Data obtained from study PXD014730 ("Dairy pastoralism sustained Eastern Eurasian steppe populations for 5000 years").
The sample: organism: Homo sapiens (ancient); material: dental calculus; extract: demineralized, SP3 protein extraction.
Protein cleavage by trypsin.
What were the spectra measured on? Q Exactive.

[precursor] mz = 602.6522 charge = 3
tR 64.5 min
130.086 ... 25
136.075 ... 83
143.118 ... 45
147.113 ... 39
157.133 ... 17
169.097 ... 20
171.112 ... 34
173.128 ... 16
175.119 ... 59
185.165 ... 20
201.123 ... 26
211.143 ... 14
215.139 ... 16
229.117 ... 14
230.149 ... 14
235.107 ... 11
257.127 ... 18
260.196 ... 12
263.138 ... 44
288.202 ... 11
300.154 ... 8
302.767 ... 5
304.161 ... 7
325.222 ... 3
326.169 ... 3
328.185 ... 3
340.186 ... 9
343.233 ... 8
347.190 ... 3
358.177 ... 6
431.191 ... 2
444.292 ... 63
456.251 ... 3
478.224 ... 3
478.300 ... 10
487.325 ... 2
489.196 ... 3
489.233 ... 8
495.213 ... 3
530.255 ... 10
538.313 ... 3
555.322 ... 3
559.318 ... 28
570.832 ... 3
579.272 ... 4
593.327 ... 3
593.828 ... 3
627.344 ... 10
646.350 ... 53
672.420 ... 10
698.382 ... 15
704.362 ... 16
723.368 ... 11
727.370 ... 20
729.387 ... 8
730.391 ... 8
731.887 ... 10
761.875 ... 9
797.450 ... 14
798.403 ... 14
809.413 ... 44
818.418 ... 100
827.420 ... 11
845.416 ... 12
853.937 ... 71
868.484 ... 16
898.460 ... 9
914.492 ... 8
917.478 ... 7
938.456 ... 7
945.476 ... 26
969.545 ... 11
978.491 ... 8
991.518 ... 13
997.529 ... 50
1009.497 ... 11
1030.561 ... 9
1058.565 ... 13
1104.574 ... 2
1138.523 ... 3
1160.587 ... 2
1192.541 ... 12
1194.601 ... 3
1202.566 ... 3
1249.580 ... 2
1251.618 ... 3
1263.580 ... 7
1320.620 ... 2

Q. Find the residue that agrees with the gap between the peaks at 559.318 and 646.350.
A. Subtraction gives 87.032, which matches the residue mass of serine (S) (87.032).

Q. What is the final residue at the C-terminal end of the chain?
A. The residue is arginine (R).

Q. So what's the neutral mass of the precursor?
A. 1804.935 Da, calculated as (m/z − 1.00728) × 3.

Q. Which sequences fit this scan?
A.
1) VALDRIEAEYSDGVLR 0.99

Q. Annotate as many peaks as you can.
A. Y immonium at 136.08, a2 at 143.12, b2 at 171.11, y1 at 175.12, int LD-CO at 201.12, int LD at 229.12, y2 at 288.20, int ALD at 300.15, y4 at 444.29, b5 at 555.32, y5 at 559.32, y6 at 646.35, y12++ at 704.36, y13++ at 761.88, b7 at 797.45, y7 at 809.41, y14++ at 818.42, y15-NH3++ at 845.42, y15++ at 853.94, b8 at 868.48, y8 at 938.46, b9 at 997.53, y9 at 1009.50, b10 at 1160.59, y11 at 1251.62

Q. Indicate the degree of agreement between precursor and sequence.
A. That is an error of +1.6 ppm, since the calculated m/z is 602.6513.

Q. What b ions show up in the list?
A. b2, b5, b7, b8, b9 and b10.